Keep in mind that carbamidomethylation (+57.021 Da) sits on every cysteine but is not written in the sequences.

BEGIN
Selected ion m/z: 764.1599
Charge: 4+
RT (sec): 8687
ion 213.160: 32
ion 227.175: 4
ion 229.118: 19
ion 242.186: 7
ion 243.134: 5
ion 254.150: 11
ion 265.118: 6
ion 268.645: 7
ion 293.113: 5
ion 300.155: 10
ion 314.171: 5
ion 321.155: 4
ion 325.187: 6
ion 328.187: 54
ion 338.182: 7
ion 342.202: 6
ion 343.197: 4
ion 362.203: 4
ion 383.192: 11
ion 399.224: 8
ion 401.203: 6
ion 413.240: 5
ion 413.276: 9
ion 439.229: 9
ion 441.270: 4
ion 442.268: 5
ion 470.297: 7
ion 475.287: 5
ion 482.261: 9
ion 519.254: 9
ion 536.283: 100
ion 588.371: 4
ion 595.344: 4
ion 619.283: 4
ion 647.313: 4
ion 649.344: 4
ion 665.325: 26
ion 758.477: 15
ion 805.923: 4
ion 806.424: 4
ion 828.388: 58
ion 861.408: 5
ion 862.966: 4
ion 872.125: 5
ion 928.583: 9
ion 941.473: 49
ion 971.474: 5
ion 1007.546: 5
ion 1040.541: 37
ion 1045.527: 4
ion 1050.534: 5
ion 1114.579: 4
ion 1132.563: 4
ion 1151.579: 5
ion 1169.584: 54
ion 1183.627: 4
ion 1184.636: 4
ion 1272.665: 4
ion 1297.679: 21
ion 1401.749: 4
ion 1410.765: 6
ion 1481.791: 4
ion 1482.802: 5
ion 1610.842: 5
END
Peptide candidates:
- VLDIATVNKDNFLEALKEVLYEPTYR (0.99)
Mass error: -0.5 ppm | Share of listed intensity explained: 83% | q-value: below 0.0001 | Species: Dicentrarchus labrax | Residues whose order the peaks leave open: V1-L2, A5-N8, D10-N11, F12-L13, Y25-R26
Interpreted peaks:
  213.160 b(2)+
  229.118 int LD
  242.186 int LK
  243.134 int LE
  265.118 int TY
  268.645 y(4)++
  293.113 int YE
  300.155 int DIA
  314.171 int LEA
  321.155 y(2)-NH3+
  328.187 b(3)+
  338.182 y(2)+
  342.202 int LDI
  401.203 int DIAT
  413.240 int LDIA
  413.276 a(4)+
  439.229 y(3)+
  441.270 b(4)+
  442.268 int EALK
  470.297 int LKEV
  519.254 y(4)-NH3+
  536.283 y(4)+
  595.344 b(6)-H2O+
  647.313 y(5)-H2O+
  649.344 y(10)++
  665.325 y(5)+
  805.923 y(13)++
  806.424 y(13)++ M+1
  828.388 y(6)+
  941.473 y(7)+
  1007.546 b(18)++
  1040.541 y(8)+
  1050.534 y(17)++
  1114.579 y(18)++
  1151.579 y(9)-H2O+
  1169.584 y(9)+
  1183.627 b(11)+
  1184.636 b(11)+ M+1
  1297.679 y(10)+
  1410.765 y(11)+
  1481.791 y(12)+
  1482.802 y(12)+ M+1
  1610.842 y(13)+

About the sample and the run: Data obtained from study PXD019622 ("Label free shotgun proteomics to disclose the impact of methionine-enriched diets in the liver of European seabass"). Species: Dicentrarchus labrax. Conditions of this sample: material: liver; time: 85 days of feeding. Digestion: trypsin. Spectra were acquired on Q Exactive.